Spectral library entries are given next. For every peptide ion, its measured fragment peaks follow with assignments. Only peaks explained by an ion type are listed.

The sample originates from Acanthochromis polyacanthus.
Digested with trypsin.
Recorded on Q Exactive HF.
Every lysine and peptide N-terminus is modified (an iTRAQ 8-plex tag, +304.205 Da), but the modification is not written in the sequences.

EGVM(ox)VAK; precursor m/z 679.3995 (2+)
BEGIN PEAKS
305.210 <66> cleaved tag
434.253 <100> b1
451.316 <99> y1
491.275 <47> b2
522.354 <41> y2
562.349 <49> a3
590.344 <47> b3
647.403 <38> precursor-CH4SO++
843.482 <21> b6-CH4SO
924.540 <23> y6
END PEAKS
Confidence: 99%